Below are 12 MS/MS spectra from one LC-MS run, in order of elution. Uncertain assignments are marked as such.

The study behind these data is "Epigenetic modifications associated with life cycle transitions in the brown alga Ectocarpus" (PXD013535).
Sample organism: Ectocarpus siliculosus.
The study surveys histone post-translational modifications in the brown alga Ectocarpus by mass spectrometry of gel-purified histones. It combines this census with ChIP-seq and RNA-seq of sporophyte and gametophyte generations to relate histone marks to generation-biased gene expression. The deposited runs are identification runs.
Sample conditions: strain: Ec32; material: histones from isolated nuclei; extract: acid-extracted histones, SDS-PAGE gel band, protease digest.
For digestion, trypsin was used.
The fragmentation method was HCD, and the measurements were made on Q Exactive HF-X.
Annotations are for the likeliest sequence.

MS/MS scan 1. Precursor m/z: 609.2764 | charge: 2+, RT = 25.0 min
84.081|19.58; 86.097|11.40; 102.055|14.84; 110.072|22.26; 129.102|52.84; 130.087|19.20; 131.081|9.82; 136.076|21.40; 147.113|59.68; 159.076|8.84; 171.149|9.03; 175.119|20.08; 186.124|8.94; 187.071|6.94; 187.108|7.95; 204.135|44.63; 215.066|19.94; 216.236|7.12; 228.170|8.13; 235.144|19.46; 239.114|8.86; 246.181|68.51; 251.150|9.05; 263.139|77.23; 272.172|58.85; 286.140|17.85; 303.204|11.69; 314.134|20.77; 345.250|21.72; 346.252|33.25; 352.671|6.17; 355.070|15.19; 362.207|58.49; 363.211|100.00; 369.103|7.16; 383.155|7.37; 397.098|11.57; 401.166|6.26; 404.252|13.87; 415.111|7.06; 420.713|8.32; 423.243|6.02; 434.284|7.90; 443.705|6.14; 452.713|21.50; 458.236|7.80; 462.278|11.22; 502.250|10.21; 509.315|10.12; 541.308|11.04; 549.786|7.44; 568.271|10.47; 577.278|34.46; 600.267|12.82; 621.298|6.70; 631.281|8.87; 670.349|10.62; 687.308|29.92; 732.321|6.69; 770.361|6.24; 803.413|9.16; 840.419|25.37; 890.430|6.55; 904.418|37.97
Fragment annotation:
84.081  imm. K-NH3
102.055  imm. E
110.072  imm. H
129.102  y1-H2O
130.087  y1-NH3
147.113  y1
186.124  y2-H2O
187.071  a2
187.108  y2-NH3
204.135  y2
215.066  b2
286.140  a3
303.204  y3
314.134  b3
383.155  b4-H2O
401.166  b4
404.252  y4
420.713  y8-CH4SO 2+
443.705  y8-H2O 2+
452.713  y8 2+
502.250  y9 2+
541.308  y5
577.278  parent-CH4SO 2+
600.267  parent-H2O 2+
670.349  y6
840.419  y8-CH4SO
904.418  y8
Call: [Formyl]-GEVSM[Oxidation]EHTVGK [85%]
PTMs: formylation on the N-terminus and oxidation on M5
Precursor mass error: -0.9 ppm

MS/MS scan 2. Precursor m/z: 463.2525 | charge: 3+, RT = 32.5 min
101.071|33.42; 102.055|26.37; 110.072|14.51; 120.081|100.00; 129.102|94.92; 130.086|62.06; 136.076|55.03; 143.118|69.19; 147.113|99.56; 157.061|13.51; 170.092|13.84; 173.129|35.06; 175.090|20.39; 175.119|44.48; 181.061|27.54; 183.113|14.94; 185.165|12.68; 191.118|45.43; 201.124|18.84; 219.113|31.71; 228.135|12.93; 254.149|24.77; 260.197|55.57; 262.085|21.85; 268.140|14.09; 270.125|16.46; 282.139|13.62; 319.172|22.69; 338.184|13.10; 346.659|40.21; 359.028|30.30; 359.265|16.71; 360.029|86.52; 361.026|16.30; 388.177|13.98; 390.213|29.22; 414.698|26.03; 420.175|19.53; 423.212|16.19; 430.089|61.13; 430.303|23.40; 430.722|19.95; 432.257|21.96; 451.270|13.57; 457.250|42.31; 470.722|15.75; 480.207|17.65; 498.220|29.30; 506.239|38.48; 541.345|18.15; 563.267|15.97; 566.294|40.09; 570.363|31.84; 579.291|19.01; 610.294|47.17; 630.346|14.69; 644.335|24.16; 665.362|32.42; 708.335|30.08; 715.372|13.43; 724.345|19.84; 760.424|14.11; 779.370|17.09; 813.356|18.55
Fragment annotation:
101.071  a1
102.055  imm. E
129.102  y1-H2O
130.086  y1-NH3
147.113  y1
260.197  y2
359.265  y3
430.303  y4
457.250  parent-H2O 3+
470.722  b8-H2O 2+
498.220  b4-NH3
506.239  b9-H2O 2+
630.346  y11 2+
760.424  y7
813.356  b7-NH3
Call: QDEK[Methyl]ISDQAVIK [40%]; or QD[Methyl]EKISDQAVIK [30%]; or QDE[Methyl]KISDQAVIK [20%]

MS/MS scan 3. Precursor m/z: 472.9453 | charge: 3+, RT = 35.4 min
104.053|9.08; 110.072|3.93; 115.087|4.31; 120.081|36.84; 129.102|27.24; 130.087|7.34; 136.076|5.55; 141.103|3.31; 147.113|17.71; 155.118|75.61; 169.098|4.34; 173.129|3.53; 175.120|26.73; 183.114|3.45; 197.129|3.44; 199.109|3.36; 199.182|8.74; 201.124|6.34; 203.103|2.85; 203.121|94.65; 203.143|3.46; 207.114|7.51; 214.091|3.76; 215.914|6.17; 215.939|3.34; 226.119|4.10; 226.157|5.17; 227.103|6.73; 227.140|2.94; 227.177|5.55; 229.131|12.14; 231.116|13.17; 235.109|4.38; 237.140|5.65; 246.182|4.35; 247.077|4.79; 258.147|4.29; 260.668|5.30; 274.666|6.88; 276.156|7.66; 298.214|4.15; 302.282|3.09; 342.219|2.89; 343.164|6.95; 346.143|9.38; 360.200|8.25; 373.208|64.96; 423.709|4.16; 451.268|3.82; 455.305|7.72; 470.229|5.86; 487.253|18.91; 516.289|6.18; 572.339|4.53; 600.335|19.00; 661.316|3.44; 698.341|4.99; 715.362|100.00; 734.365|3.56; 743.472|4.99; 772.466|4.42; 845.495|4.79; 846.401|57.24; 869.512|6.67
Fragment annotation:
129.102  y1-H2O
130.087  y1-NH3
147.113  y1
226.157  b2
237.140  y5 2+
274.666  b6 2+
451.268  b5
572.339  y6
772.466  y8
845.495  b9
869.512  y9
Call: PKPAGPPSIVPAGTK [85%]
PTMs: none
Precursor mass error: +0.3 ppm

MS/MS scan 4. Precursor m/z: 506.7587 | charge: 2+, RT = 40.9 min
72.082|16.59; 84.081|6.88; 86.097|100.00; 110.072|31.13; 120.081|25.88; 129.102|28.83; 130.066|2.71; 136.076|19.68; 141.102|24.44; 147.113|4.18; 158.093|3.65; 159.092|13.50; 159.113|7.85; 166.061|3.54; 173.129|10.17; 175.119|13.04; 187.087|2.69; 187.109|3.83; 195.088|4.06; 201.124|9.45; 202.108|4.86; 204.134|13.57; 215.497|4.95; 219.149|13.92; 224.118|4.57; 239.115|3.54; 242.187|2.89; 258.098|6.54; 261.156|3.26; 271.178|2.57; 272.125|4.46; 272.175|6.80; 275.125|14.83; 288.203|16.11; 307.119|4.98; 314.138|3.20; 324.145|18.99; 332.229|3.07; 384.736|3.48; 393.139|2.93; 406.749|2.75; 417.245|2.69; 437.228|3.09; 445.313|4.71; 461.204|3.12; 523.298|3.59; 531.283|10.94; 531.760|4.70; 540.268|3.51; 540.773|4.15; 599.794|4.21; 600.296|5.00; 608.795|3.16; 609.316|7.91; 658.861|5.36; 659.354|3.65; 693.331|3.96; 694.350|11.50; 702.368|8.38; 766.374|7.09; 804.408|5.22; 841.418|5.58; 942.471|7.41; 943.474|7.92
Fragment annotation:
72.082  imm. V
84.081  imm. K-NH3
86.097  imm. L/I
120.081  imm. F
129.102  y1-H2O
136.076  imm. Y
147.113  y1
219.149  a2
261.156  y2
393.139  internal YND
766.374  y6
Call: VFYNDLNK [30%]

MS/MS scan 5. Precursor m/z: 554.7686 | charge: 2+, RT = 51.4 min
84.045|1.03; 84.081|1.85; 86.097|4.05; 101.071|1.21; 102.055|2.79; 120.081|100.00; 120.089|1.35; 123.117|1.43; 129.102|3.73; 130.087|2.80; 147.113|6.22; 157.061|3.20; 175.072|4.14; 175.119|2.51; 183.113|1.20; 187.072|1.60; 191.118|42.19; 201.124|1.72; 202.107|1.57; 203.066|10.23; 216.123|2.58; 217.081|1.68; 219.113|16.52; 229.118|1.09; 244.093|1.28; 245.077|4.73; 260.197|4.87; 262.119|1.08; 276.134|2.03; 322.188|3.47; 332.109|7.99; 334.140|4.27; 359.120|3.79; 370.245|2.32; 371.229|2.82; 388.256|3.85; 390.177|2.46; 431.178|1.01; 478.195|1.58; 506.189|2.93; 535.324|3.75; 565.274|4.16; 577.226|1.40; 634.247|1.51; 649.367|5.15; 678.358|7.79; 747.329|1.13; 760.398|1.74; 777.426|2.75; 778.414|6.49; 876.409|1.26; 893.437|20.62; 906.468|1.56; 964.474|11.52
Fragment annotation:
84.045  imm. E-H2O
86.097  imm. L/I
102.055  imm. E
120.081  imm. F
175.072  a2
175.119  y1
201.124  internal EV-CO
203.066  b2
217.081  internal DE-CO
229.118  internal EV
244.093  internal NE
245.077  internal DE
322.188  y2
332.109  b3
431.178  b4
565.274  y4
678.358  y5
760.398  y6-NH3
777.426  y6
906.468  y7
Call: SDEVLNEFR [99%]
PTMs: none
Precursor mass error: +2.7 ppm

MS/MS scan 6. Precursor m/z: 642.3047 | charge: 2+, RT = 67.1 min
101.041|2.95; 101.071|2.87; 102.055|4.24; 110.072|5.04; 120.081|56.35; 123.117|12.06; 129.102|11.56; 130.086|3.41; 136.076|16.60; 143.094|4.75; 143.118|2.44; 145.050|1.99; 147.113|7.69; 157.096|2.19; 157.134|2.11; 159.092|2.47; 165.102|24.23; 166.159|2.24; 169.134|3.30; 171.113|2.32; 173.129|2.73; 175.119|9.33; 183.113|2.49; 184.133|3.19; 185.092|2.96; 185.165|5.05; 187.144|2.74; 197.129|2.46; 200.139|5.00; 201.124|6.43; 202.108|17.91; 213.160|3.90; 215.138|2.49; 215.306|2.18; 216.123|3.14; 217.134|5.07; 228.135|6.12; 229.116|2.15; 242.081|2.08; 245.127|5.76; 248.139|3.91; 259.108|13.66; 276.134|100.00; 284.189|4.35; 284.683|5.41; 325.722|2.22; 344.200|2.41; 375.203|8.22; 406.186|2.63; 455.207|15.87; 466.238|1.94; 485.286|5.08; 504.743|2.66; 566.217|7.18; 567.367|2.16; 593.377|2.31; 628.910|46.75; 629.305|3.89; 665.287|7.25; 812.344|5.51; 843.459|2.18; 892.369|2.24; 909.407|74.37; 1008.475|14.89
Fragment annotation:
101.071  imm. Q
120.081  imm. F
169.134  internal VP-CO
175.119  y1
197.129  internal VP
200.139  internal QV-CO
217.134  internal PF-CO
228.135  internal QV
245.127  internal PF
248.139  a2
259.108  b2-NH3
276.134  b2
375.203  b3
406.186  y3
455.207  y7 2+
504.743  y8 2+
566.217  y4
665.287  y5
909.407  y7
1008.475  y8
Call: FQVPFVC[Carbamidomethyl]GC[Propionamide]R [75%]

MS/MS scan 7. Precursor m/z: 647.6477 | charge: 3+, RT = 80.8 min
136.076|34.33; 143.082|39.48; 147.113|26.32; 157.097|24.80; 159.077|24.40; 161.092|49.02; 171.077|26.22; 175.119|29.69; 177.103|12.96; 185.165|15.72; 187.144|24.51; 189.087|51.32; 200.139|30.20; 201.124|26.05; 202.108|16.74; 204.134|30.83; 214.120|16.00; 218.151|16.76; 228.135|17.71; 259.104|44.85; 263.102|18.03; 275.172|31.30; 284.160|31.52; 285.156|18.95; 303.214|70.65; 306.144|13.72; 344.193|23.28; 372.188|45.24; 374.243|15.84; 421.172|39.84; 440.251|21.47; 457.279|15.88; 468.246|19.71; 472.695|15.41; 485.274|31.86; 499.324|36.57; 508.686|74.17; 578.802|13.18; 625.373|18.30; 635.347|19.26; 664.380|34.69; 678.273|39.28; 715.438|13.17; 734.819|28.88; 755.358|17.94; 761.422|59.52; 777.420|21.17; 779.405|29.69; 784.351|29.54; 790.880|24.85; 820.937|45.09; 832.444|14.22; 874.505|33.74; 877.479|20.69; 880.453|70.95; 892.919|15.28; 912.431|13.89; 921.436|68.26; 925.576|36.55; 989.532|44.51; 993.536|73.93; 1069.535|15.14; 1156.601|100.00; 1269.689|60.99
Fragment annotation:
147.113  y1
157.097  b2
204.134  y2
214.120  b3
275.172  y3
374.243  y4
715.438  y7
755.358  y14 2+
790.880  y15 2+
892.919  y17 2+
912.431  y18-H2O 2+
921.436  y18 2+
925.576  y9
Call: VGGFASTNEDPLEIVVAGK + a calcium ion in place of two protons (+37.947 Da) (site open) [90%]

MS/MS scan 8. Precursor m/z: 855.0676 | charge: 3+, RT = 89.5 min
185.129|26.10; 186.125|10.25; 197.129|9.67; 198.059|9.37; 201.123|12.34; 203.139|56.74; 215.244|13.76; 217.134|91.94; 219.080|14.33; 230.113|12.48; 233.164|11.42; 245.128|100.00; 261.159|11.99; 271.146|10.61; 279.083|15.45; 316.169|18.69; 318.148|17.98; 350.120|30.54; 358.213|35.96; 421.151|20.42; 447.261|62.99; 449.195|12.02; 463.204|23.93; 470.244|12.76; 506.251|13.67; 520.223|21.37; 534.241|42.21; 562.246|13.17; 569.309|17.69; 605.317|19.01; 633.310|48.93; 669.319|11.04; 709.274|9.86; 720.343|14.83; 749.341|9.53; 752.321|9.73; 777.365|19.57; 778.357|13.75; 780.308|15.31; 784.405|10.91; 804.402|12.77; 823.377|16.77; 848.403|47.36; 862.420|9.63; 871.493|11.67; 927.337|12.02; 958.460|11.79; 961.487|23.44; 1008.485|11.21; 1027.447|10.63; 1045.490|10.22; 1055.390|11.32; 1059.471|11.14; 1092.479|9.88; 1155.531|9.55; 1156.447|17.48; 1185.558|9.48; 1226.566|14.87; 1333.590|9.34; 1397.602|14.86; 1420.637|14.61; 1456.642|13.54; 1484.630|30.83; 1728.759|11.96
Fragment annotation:
185.129  b2
203.139  y2
316.169  b3
318.148  internal M[Oxidation]AV
350.120  internal AMM[Oxidation]
358.213  internal PFL
447.261  y4
463.204  b4
470.244  b5-CH4SO
534.241  b5
569.309  b6-CH4SO
605.317  a6
633.310  b6
720.343  b7
777.365  b8
784.405  b9-CH4SO
804.402  y7
848.403  b9
961.487  b10
1008.485  y9
1484.630  y13-NH3
Call: LAMM[Oxidation]AVSGALTQMAM[Dioxidation]FGHGYPFLA [75%]; or LAMM[Oxidation]AVSGALTQM[Dioxidation]AMFGHGYPFLA [10%]

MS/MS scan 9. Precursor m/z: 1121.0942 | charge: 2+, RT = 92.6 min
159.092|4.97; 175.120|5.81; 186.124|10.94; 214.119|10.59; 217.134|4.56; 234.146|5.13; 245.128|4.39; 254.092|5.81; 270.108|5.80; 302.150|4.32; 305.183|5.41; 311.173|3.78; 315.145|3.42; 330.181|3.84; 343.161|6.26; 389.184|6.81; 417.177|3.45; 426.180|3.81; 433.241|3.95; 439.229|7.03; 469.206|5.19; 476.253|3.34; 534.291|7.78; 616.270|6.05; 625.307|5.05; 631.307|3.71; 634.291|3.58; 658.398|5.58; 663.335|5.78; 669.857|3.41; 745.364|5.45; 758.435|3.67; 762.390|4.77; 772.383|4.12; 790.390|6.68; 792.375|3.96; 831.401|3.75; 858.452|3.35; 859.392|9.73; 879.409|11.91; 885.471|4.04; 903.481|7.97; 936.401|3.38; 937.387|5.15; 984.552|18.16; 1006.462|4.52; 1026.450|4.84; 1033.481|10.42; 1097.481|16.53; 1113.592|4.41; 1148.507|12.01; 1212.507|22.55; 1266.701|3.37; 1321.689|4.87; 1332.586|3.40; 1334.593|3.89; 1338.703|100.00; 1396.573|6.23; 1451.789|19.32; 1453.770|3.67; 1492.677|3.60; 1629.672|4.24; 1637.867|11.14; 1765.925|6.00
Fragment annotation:
159.092  imm. W
175.120  y1
315.145  internal GAW
330.181  b3-H2O
476.253  b4
669.857  y12 2+
762.390  a7
772.383  b7-H2O
790.390  b7
885.471  b8-H2O
903.481  b8
984.552  y9
1113.592  y10
1321.689  y12-NH3
1338.703  y12
1451.789  y13
1637.867  y14
1765.925  y16
Call: FSLQGAWLPQEPEALTQLGR [90%]
PTMs: none
Precursor mass error: +6.6 ppm

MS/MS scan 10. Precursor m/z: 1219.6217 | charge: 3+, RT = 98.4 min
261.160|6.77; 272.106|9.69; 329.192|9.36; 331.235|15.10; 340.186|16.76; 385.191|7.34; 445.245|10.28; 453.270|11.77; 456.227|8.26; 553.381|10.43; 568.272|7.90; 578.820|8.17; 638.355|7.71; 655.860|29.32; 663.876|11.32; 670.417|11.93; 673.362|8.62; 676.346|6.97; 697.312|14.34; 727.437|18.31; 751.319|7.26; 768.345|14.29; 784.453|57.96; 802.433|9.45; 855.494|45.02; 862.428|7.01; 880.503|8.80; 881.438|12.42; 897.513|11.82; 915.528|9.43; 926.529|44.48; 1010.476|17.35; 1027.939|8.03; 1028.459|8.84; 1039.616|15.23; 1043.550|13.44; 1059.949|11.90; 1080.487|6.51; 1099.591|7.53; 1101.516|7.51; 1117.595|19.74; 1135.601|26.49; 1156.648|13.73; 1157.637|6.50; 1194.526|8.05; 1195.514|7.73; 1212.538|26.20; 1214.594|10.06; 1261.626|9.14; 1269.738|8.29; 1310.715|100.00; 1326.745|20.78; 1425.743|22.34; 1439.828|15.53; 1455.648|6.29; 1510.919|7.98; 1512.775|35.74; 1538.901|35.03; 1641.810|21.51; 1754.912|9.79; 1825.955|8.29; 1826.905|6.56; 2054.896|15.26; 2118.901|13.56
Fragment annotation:
261.160  b2
272.106  internal PC[Propionamide]
331.235  y3
340.186  internal PEI
385.191  internal PC[Propionamide]L
445.245  b4-H2O
453.270  internal PEII
456.227  internal PC[Propionamide]LA
568.272  internal PVENQ
655.860  y13 2+
670.417  y6
697.312  internal PVENQE
727.437  y7
784.453  y8
802.433  b7
855.494  y9
897.513  b8-H2O
915.528  b8
926.529  y10
1039.616  y11
1117.595  b10-H2O
1135.601  b10
1261.626  y24 2+
1310.715  y13
1425.743  y14
1512.775  y15
1641.810  y16
1754.912  y17
1825.955  y18
Call: LFTTPEIIGYPVENQEALESDPC[Propionamide]LAAGGPELLAK [75%]

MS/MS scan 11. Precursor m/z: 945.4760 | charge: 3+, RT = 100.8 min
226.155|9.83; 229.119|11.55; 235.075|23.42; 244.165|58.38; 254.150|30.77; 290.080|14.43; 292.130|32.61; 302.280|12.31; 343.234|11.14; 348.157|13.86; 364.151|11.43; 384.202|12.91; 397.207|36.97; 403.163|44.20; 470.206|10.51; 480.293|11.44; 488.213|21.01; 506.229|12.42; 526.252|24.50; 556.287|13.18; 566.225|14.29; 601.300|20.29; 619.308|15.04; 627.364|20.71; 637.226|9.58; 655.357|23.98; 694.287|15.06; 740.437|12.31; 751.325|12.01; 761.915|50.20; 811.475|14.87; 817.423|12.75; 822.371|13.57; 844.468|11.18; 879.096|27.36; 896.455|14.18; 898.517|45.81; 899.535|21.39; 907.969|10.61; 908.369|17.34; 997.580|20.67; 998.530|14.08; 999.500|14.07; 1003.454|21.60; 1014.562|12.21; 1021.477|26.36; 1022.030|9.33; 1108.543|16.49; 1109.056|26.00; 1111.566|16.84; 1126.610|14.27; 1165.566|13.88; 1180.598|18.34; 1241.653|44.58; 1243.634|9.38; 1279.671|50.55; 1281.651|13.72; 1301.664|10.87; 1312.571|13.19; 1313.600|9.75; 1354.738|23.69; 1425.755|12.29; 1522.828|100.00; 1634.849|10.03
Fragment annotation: -
Call: none found

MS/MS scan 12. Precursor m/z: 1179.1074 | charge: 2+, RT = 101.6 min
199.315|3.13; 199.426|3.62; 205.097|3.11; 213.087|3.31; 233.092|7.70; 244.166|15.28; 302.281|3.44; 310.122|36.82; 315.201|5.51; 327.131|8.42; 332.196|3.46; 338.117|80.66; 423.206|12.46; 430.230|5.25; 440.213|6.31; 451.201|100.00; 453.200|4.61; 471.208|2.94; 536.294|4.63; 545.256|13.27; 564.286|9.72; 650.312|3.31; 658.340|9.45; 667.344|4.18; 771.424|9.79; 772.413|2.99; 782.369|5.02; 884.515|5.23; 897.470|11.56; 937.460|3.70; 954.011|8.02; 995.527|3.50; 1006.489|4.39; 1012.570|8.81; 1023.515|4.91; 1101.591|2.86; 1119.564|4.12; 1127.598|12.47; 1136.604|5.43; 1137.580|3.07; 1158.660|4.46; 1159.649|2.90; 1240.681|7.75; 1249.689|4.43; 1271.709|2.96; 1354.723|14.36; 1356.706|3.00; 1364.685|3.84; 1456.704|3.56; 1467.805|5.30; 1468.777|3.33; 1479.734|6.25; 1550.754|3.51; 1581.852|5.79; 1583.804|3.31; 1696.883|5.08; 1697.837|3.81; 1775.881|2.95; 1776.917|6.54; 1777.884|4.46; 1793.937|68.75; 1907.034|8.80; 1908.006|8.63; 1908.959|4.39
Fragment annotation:
213.087  internal PD
244.166  y2
310.122  a2
315.201  y3
327.131  internal PDN
338.117  b2
423.206  a3
430.230  y4
440.213  internal LPDN
451.201  b3
536.294  a4
545.256  y5
564.286  b4
658.340  y6
667.344  internal PDNLNL
771.424  y7
884.515  y8
897.470  y16 2+
954.011  y17 2+
1012.570  y9
1127.598  y10
1240.681  y11
1354.723  y12
1467.805  y13
1581.852  y14
1696.883  y15
1776.917  y16-NH3
1793.937  y16
1907.034  y17
Call: C[Propionamide]YILPDNLNLDQLLIDDAPK [75%]